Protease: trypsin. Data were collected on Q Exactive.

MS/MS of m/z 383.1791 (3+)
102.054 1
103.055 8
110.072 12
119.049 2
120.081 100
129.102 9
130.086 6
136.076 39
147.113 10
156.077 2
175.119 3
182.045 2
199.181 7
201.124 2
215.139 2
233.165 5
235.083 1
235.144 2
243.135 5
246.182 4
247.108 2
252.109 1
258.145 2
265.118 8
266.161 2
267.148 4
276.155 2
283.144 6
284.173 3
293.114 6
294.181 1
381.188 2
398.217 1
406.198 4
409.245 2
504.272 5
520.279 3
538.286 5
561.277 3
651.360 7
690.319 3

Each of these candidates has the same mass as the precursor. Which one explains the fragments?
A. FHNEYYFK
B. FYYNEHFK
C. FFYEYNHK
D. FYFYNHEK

(C)
b and y ions that find a matching peak: 2 for A, 2 for B, 5 for C and 3 for D.

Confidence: 99%
What each peak is:
| m/z | ion |
|---|---|
| 102.054 | Imm-E |
| 110.072 | Imm-H |
| 120.081 | Imm-F |
| 129.102 | y1-H2O |
| 130.086 | y1-NH3 |
| 136.076 | Imm-Y |
| 147.113 | y1 |
| 252.109 | int(NH) |
| 265.118 | int(YE-CO) |
| 266.161 | y2-H2O |
| 267.148 | a2 |
| 284.173 | y2 |
| 293.114 | int(YE) |
| 381.188 | y3-NH3 |
| 398.217 | y3 |
| 561.277 | y4 |
| 690.319 | y5 |